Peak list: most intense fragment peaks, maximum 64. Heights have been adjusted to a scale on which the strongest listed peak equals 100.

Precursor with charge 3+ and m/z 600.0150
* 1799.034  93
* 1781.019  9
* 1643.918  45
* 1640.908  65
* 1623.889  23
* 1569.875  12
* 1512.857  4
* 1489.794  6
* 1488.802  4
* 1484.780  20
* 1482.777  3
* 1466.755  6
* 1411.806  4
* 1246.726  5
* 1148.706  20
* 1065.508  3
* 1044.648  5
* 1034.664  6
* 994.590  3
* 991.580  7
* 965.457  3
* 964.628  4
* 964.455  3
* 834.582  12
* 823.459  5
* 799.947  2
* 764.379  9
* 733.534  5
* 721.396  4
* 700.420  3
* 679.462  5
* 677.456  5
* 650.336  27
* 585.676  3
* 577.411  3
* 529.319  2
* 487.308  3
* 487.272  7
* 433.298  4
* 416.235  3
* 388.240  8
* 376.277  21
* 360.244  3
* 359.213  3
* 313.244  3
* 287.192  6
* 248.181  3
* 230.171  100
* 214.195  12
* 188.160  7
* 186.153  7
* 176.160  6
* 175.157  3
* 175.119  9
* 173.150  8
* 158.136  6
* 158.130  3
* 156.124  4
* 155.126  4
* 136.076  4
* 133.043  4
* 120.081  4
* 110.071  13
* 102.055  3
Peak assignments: y1+ +K(+229.16) at 376.277; y2+ +K(+229.16) at 733.534; y3+ +T at 834.582; y5+ +AE at 1034.664; y6+ +N at 1148.706; b1+ +(+229.16)-G at 287.192; b2+ +T at 388.240; b4+ +FD at 650.336; b5+ +N at 764.379; b7+ +AE at 964.455; b8+ +T at 1065.508; a2+ at 360.244; imm E at 102.055; imm F at 120.081; whole tag at 230.171; b7+ iso1 at 965.457
Top hit: (+229.16)-GTFDNAETK(+229.16)K(+229.16) (prob. 99%)
Monoisotopic mass: 1797.0241 Da
Matched intensity: 33%
Bond coverage: 7 of 9
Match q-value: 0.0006
Source protein: Cytoplasmic dynein 1 heavy chain 1 (DYNC1H1, Q14204)
Protein positions: 1091-1100
Precursor neutral mass: 1797.023 Da

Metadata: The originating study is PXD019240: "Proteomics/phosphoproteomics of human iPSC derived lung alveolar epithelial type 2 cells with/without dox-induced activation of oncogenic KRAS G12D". The biological source of the sample is Homo sapiens. Experimental condition: strain: iPSC line with NKX2-1 GFP and SFTPC tdTomato reporters; material: iPSC-derived alveolar epithelial type 2 cells; genotype: doxycycline-inducible KRAS G12D in AAVS1; extract: whole proteome; tmt mix: doxycycline vs vehicle. Proteins were cut into peptides with trypsin. Measurements were performed with Q Exactive HF-X as the instrument. Note that fragments of known charge are reported as if singly charged.